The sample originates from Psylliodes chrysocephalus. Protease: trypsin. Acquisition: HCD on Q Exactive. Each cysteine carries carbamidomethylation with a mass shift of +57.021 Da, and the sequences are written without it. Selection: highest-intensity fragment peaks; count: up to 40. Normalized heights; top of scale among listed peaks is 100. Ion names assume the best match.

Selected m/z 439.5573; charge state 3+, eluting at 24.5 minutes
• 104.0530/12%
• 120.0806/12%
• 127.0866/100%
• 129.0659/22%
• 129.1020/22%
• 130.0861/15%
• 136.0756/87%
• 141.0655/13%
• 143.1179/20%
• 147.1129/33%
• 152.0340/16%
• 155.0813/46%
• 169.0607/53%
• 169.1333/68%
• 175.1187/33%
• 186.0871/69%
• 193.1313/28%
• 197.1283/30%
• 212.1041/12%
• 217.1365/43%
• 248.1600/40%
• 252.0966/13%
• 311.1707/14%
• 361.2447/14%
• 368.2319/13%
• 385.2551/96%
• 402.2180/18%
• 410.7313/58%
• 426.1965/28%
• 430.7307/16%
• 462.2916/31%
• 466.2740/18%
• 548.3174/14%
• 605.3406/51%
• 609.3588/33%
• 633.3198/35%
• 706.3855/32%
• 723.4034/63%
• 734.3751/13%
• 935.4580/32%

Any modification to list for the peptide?
No, none.

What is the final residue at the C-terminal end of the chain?
Arginine, i.e. R.

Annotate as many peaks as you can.
m/z 175.1187: y1
m/z 385.2551: y3
m/z 193.1313: y3++
m/z 548.3174: y4
m/z 605.3406: y5
m/z 706.3855: y6
m/z 935.4580: y8
m/z 186.0871: b2
m/z 368.2319: y3-NH3
m/z 169.0607: b2-NH3
m/z 311.1707: internal PVN
m/z 426.1965: internal PVND
m/z 136.0756: imm(Y)

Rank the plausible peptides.
1) GQPVNDTGYPIR: 0.99

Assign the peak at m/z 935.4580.
Peak m/z 935.4580 -> y8: the last 8 residues (NDTGYPIR), charge 1+.

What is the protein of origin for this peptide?
ATP synthase subunit beta (PSYICH_LOCUS10510, A0A9P0GE64), residues 112 to 123 (other genes whose proteins hold it: 1).

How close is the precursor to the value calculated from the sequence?
We calculate m/z 439.5580, so the error is -1.5 ppm.